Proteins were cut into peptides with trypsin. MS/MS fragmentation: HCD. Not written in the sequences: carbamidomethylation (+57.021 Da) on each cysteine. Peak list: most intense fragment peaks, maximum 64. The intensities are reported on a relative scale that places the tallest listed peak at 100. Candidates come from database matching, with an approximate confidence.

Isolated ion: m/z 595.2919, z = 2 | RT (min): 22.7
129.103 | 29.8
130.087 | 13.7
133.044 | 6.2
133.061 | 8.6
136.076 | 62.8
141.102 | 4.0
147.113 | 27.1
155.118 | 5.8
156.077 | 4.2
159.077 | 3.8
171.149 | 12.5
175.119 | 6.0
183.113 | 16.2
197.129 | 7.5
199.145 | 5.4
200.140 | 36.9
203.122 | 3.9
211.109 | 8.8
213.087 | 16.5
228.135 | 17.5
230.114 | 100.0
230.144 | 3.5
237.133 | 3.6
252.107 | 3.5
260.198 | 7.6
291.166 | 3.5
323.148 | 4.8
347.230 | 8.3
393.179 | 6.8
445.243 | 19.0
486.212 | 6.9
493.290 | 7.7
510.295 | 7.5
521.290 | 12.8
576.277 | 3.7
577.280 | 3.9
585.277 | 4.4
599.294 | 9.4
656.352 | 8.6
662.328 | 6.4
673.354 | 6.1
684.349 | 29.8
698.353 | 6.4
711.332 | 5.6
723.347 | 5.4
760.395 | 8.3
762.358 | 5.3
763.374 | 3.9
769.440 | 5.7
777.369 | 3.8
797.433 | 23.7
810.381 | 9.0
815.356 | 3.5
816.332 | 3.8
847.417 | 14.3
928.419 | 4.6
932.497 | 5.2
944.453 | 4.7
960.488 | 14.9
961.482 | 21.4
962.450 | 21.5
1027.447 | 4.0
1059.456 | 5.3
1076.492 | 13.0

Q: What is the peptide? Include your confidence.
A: {"LNDSSYYSLK": "99%"}

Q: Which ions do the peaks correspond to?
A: 136.08 = imm. Y, 200.14 = a2, 129.10 = y1-H2O, 147.11 = y1, 962.45 = y8, 228.14 = b2, 847.42 = y7, 130.09 = y1-NH3, 1076.49 = y9, 211.11 = b2-NH3, 760.40 = y6, 347.23 = y3, 260.20 = y2, 510.30 = y4, 673.35 = y5

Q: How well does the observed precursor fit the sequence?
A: The mass error is +2.5 ppm, as the calculated m/z is 595.2904.

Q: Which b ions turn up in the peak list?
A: b2.

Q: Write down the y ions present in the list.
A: y1, y2, y3, y4, y5, y6, y7, y8 and y9.

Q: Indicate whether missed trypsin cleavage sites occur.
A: Missed sites: 0.